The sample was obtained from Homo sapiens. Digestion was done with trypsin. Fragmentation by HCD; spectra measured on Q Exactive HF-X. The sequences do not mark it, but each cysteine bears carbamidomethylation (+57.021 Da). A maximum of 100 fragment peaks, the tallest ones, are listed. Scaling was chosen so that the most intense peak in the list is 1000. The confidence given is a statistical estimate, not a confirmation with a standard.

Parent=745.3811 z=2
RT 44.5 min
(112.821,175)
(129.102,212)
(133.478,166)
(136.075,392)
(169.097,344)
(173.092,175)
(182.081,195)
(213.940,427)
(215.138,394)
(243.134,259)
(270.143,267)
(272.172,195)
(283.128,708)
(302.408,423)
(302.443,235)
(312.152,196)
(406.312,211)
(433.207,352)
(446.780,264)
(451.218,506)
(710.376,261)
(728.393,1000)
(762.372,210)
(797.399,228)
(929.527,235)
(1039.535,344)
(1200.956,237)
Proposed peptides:
* IEGSNKVPVDPATY, probability 90%
Elemental formula: C66H104N16O23 | Intensity explained: 63% | Bonds covered: 5 of 13 | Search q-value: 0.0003 | Cleavage: one end was not made by the enzyme | Order not fixed by the main ion series: I1-E2, G3-V7, P8-D10, P11-A12
Peak identities: 728.393 -> b7 | 283.128 -> y2 | 451.218 -> y4 | 215.138 -> a2 | 136.075 -> Imm-Y | 433.207 -> y4-18 | 169.097 -> int(PA) | 1039.535 -> b10 | 270.143 -> int(PAT) | 710.376 -> b7-18 | 243.134 -> b2 | 762.372 -> y7 | 182.081 -> y1 | 173.092 -> int(AT)